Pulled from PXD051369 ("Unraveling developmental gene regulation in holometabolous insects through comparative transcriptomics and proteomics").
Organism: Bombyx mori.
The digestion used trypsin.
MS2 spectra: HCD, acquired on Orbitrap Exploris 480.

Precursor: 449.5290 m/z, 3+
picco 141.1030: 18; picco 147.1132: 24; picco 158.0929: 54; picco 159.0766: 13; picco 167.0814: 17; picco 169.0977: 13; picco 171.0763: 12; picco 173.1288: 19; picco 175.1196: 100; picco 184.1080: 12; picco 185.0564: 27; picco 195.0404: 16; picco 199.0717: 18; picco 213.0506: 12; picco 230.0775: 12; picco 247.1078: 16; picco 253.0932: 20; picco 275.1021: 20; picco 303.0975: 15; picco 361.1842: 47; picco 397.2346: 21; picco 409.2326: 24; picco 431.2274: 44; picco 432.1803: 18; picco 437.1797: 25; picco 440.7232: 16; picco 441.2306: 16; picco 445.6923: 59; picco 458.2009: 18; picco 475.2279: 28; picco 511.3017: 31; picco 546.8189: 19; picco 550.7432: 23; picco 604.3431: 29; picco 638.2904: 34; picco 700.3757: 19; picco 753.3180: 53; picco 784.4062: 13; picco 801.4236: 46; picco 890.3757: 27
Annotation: y1 175.1196, y3 361.1842, y4 475.2279, y5 638.2904, y6 753.3180, y7 890.3757, y7^2 445.6923, b2 230.0775, y1-NH3 158.0929, y4-NH3 458.2009, y7-NH3^2 437.1797, y9-NH3^2 550.7432, b2-NH3 213.0506, int(HD) 253.0932
Proposed peptide: DNQVHDYNGER (prob. 0.99)
Chemical formula: C54H79N19O22 | Calculated mass: 1345.5647 Da | Precursor mass error: +0.3 ppm | Bond coverage: 7 of 10